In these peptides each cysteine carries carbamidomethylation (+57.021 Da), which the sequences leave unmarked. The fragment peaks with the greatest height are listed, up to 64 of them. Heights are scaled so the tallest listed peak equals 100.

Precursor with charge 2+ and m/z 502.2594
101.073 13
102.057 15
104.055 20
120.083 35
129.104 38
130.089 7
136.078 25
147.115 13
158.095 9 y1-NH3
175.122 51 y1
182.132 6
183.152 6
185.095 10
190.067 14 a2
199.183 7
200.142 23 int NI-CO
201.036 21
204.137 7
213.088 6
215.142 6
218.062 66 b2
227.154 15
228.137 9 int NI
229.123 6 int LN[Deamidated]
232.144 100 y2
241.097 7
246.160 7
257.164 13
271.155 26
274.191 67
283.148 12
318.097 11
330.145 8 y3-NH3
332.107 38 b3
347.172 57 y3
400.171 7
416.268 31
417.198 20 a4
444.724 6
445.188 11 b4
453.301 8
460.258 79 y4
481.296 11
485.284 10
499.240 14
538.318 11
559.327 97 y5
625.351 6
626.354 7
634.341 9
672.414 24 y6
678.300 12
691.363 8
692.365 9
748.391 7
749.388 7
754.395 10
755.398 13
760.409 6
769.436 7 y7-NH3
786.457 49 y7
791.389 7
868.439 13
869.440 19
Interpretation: GCNIVLN[Deamidated]GR [very strong]
Modified residues: deamidation on N7
Formula: C40H70N14O14S
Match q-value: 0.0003
Source protein: 3-oxoacyl-[acyl-carrier-protein] reductase (fabG, A0AAW8RB06)
Residues: 29-37
Observed mass: 1002.504 Da

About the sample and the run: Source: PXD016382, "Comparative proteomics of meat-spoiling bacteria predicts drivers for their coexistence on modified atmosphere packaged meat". The sample: material: bacterial cells; medium: meat simulation medium; time: exponential growth phase. The protease here was trypsin. Fragmentation: HCD; instrument: Q Exactive HF-X.